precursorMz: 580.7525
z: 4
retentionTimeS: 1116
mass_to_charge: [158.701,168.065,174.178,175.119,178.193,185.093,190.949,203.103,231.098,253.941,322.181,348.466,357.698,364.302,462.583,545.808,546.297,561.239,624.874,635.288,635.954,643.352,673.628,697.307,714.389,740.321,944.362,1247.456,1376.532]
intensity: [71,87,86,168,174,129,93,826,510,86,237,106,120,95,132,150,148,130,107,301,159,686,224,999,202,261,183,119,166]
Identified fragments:
  175.119 y1 +R
  546.297 y4 +KQD
  643.352 y5 +P
  322.181 y5^2
  714.389 y6 +A
  357.698 y6^2
  635.288 y17^3
  673.628 y18^3 +D
  697.307 y19^3 +A
  740.321 y20^3 +E
  231.098 b2 +TE
  203.103 a2
Interpretation: TEADEDRGQGDSSEEAPKQDR (probable)
Modifications: none | Chemical formula: C89H142N30O43 | Error: -1.6 ppm | Matched intensity: 69% | Bond coverage: 8 of 20 | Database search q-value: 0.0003 | From protein: Sushi domain-containing protein 5 (SUSD5, O60279) | Measured neutral mass: 2318.981 Da

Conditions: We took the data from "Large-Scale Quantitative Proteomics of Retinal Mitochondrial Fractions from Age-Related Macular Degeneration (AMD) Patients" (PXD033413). Sample species: Homo sapiens. Conditions of this sample: material: retinal pigment epithelium, organelle-enriched fraction; clinical group: no AMD (Minnesota Grading System stage 1). Digestion of the proteins employed trypsin. MS used: Orbitrap Fusion Lumos.